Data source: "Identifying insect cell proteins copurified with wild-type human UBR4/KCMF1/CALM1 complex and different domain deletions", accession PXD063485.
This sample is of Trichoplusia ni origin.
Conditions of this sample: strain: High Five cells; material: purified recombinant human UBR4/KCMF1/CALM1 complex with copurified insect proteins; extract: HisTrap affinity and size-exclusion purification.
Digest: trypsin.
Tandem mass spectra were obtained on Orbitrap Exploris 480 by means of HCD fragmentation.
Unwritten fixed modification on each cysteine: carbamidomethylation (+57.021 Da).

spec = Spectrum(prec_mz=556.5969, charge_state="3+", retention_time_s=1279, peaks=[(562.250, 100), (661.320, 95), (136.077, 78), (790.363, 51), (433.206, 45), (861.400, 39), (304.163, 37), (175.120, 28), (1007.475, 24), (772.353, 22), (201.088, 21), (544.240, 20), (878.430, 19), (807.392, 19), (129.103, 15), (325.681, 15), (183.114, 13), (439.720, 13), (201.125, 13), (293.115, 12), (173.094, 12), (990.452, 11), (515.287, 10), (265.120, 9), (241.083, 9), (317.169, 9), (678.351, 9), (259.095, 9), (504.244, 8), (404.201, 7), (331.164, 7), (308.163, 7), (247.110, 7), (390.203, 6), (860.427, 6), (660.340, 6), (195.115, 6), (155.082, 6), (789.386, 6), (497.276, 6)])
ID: KKEEYEAEVEEER
P(correct): 0.99
Molecular formula: C70H110N18O29
Calculated mass: 1666.7686 Da
Mass error: +0.2 ppm
From protein: Mediator of RNA polymerase II transcription subunit 15 isoform X1 (LOC113502404, A0A7E5WGE0)
Location: 34-46
Protein's organism: Trichoplusia ni
Residues the ladder does not order: none
Fragment annotation:
* 175.120 = y1
* 304.163 = y2
* 433.206 = y3
* 562.250 = y4
* 661.320 = y5
* 331.164 = y5 2+
* 790.363 = y6
* 861.400 = y7
* 990.452 = y8
* 129.103 = b2 2+
* 515.287 = b4
* 678.351 = b5
* 807.392 = b6
* 404.201 = b6 2+
* 878.430 = b7
* 439.720 = b7 2+
* 1007.475 = b8
* 504.244 = b8 2+
* 544.240 = y4-H2O
* 772.353 = y6-H2O
* 497.276 = b4-H2O
* 660.340 = b5-H2O
* 789.386 = b6-H2O
* 860.427 = b7-H2O
* 173.094 = int. EA-CO
* 201.088 = int. EA
* 241.083 = int. EE-H2O
* 259.095 = int. EE
* 265.120 = int. EY-CO
* 293.115 = int. EY
* 136.077 = immonium Y